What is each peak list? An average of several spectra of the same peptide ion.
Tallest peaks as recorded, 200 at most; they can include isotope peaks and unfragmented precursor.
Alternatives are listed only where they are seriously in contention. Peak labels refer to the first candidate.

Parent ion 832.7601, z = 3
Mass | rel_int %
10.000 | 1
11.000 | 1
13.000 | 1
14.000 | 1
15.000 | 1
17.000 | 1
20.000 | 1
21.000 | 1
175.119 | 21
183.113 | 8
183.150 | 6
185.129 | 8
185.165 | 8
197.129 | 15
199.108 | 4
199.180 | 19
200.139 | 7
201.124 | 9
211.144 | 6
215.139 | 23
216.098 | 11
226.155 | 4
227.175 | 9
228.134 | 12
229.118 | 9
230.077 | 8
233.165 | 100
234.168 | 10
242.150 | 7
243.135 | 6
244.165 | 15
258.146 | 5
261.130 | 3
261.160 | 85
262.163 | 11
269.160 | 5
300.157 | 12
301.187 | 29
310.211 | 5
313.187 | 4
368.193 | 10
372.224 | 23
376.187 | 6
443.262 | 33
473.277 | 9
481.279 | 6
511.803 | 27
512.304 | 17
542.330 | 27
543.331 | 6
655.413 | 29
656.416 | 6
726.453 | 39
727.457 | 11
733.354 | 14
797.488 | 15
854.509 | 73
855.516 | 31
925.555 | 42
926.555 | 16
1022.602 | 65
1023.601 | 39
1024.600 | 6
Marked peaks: internal-AL 185.13 | internal-TP 199.11 | internal-ID-CO 201.12 | y2-H2O 226.16 | internal-ID 229.12 | a2 233.17 | a2 isotope 234.17 | internal-VAA 242.15 | y2 244.17 | b2 261.16 | b2 isotope 262.16 | y3 301.19 | internal-GAAL 313.19 | internal-PAGAA 368.19 | y4 372.22 | internal-FID 376.19 | y5 443.26 | internal-PAGAAL 481.28 | y12^2+ 511.80 | y12^2+ isotope 512.30 | y6 542.33 | y6 isotope 543.33 | y7 655.41 | y7 isotope 656.42 | y8 726.45 | y8 isotope 727.46 | b6-H2O 733.35 | y9 797.49 | y10 854.51 | y10 isotope 855.52 | y11 925.56 | y11 isotope 926.56 | y12 1022.60 | y12 isotope 1023.60 | y12 2nd isotope 1024.60
Rank 1: LFIDN[+0.9840]FDKYTDTPAGAALVAAGPK
Conf.: high
Next best: none
Modifications: deamidation on N5; Molecular formula: C115H174N26O36; Calculated mass: 2495.2584 Da; Intensity explained: 81%; Cleavages seen: 12 of 23; Protein's organism: Escherichia coli; Order not fixed by the main ion series: L1-F2, I3-T12, P23-K24

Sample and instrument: Species of origin: Escherichia coli. Note that fragmentation was by HCD.